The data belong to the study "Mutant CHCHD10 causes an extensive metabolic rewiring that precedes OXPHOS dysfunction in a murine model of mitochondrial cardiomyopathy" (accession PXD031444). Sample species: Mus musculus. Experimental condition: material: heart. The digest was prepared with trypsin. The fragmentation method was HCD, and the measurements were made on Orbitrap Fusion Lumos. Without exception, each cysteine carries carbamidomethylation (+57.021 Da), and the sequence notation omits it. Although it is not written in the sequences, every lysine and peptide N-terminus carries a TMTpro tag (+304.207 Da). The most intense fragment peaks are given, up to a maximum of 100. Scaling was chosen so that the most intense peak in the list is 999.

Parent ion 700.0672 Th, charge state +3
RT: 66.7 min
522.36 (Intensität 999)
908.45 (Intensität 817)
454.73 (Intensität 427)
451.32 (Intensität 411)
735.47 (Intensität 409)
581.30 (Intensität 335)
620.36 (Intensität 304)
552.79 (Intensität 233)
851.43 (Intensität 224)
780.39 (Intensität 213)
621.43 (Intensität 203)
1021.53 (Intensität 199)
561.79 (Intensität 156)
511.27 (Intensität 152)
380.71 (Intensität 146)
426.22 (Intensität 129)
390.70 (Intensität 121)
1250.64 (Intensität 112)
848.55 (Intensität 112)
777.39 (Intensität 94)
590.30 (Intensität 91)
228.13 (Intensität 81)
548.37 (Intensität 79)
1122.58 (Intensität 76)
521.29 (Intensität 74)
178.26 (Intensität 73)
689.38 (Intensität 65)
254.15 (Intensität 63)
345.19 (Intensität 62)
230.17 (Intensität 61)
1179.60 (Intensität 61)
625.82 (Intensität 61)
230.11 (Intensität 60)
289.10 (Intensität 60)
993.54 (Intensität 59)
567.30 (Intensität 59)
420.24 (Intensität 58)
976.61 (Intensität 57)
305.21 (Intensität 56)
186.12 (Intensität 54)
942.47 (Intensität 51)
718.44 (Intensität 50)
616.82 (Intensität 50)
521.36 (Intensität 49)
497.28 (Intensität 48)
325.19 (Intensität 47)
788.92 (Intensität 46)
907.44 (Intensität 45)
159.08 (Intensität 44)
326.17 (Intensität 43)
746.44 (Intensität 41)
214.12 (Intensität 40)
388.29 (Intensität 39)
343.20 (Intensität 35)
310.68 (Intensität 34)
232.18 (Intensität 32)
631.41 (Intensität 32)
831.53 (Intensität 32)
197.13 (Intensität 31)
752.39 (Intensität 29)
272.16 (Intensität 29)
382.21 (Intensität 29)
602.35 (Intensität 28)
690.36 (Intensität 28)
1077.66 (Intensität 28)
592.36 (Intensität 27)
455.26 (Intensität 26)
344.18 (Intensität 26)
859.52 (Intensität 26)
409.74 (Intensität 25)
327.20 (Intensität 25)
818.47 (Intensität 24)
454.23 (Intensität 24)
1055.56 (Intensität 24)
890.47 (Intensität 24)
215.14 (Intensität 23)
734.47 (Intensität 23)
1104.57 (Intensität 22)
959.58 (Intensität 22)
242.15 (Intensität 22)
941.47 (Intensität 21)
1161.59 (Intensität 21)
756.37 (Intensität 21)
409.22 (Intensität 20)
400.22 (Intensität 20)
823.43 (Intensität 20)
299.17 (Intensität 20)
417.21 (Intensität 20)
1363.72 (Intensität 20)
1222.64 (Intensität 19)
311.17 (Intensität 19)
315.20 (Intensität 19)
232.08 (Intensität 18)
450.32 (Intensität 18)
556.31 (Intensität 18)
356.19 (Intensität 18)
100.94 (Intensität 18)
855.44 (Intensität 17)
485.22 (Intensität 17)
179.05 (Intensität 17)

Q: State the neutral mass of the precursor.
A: By the relation M = (m/z − 1.00728) × 3, M is 2097.180 Da.

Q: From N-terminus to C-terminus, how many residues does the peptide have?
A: It contains 15 residues.

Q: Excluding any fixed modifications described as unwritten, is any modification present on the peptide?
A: No modifications to list.

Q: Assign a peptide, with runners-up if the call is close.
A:
* DTVCAGLTGAINVAK (99%)

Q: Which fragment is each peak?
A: y_1 = 451.32, y_2 = 522.36, y_3 = 621.43, y_4 = 735.47, y_5 = 848.55, y_7 = 976.61, y_8 = 1077.66, b_1 = 420.24, b_2 = 521.29, b_3 = 620.36, b_4 = 780.39, b_5 = 851.43, b_6 = 908.45, b_7 = 1021.53, b_8 = 1122.58, b_9 = 1179.60, b_10 = 1250.64, b_11 = 1363.72, y_4-NH3 = 718.44, y_5-NH3 = 831.53, y_7-NH3 = 959.58, b_3-H2O = 602.35, b_8-H2O = 1104.57, b_9-H2O = 1161.59, a_3 = 592.36, a_4 = 752.39, a_5 = 823.43, a_7 = 993.54, a_10 = 1222.64, internal TG = 159.08, internal NV-CO = 186.12, internal LT-H2O = 197.13, internal NV = 214.12, internal LT = 215.14, internal IN = 228.13, internal TGA = 230.11, internal CA = 232.08, internal AGL = 242.15, internal GLT-H2O = 254.15, internal GLT = 272.16, internal CAG = 289.10, internal AIN = 299.17, internal INV = 327.20, internal AGLT = 343.20, internal GAIN = 356.19, cleaved tag = 305.21

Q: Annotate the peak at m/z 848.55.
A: m/z 848.55 is assigned as y_5, that is, the last 5 residues (INVAK), charge 1+.

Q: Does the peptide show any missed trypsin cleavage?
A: Missed sites: 0.

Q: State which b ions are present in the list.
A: b1, b2, b3, b4, b5, b6, b7, b8, b9, b10 and b11.

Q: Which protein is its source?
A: Perilipin-4 (Plin4, O88492), residues 396 to 410.